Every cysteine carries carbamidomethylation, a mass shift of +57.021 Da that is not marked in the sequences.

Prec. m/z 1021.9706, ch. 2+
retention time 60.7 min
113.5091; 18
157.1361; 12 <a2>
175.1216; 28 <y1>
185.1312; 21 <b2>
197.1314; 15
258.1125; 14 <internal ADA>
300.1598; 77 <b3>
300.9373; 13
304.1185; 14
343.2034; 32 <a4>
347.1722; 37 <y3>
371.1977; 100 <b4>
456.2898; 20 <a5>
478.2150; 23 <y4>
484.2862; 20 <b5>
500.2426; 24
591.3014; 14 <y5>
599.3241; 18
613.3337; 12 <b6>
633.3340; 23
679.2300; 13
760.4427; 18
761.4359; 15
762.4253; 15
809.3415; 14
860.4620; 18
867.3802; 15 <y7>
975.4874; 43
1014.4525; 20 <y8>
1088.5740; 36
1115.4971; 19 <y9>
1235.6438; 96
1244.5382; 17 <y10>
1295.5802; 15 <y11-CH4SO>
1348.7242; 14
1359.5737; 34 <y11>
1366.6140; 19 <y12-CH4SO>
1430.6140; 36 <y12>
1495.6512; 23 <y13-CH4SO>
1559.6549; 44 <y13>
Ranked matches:
  LADAIEADETFEM(ox)LMGDR | almost certain, 99%
Monoisotopic mass: 2041.8973 Da; Share of listed intensity explained: 62%; Source protein: DNA gyrase subunit B (gyrB, A0A1D2L125); Residues: 609-626; Precursor neutral mass: 2041.927 Da; Residues the ladder does not order: L1-A2, E12-M13, G16-D17

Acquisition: Experimental condition: material: bacterial cells; medium: meat simulation medium; time: exponential growth phase. The enzyme used for digestion was trypsin. Acquisition details: instrument Q Exactive HF-X, fragmentation HCD.